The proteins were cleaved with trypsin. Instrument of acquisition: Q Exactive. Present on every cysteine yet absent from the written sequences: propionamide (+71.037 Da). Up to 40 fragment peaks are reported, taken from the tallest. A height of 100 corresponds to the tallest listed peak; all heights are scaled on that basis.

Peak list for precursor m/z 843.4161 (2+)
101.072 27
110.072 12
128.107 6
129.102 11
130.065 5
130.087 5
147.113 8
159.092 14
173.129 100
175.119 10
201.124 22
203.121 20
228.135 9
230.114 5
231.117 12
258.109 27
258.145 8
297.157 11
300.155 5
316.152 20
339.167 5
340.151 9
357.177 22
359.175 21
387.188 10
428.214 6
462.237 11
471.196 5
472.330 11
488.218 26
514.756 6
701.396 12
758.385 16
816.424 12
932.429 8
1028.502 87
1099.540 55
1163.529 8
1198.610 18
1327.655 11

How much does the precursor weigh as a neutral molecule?
Using (m/z − 1.00728) × 2, the mass is 1684.818 Da.

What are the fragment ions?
[(101.072, "immonium Q"), (175.119, "y1"), (203.121, "a2"), (228.135, "internal VQ"), (230.114, "internal QE-28"), (231.117, "b2"), (258.109, "internal QE"), (300.155, "internal EVA"), (339.167, "internal VQE-18"), (357.177, "internal VQE"), (359.175, "b3"), (428.214, "internal QEVA"), (471.196, "b4-17"), (472.330, "y4"), (488.218, "b4"), (514.756, "y9(2+)"), (701.396, "y6"), (816.424, "y7"), (1028.502, "y9"), (1099.540, "y10"), (1198.610, "y11"), (1327.655, "y12")]

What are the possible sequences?
  MVQEVAPDDNDLLAR, probability 99%
Probably mixed in: TVDALQFHEEHGEVCPAQWEK (3+), giving y1 147.113, b2 201.124, b3 316.152, b4 387.188, y3 462.237, y6 758.385, y7 932.429